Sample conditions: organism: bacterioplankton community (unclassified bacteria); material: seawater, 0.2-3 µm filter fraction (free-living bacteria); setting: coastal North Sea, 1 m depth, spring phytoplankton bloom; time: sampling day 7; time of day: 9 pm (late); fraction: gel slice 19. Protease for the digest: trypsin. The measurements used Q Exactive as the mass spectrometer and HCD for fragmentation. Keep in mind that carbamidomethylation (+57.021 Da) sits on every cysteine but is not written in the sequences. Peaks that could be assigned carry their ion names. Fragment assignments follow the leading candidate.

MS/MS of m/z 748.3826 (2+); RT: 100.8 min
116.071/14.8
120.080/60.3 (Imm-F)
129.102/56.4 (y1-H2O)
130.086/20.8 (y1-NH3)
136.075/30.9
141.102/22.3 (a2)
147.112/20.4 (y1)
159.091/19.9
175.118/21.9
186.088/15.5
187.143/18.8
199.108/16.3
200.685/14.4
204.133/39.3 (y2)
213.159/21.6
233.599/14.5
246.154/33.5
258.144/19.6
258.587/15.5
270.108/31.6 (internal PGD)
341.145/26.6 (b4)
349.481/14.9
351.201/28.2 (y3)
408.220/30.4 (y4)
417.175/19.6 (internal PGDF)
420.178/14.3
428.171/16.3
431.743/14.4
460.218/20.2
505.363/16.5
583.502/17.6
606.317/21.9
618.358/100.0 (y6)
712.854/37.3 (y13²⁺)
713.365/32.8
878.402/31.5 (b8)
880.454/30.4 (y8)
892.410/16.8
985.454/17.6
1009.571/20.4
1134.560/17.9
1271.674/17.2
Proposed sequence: APGDFKFDPLGFGK (0.99)
Calculated monoisotopic mass: 1494.7507 Da
Mass error: -0.0 ppm
Intensity explained: 52%
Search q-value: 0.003
Neutral mass: 1494.751 Da
Order not fixed by the main ion series: P2-D4, F5-K6, F7-D8, P9-L10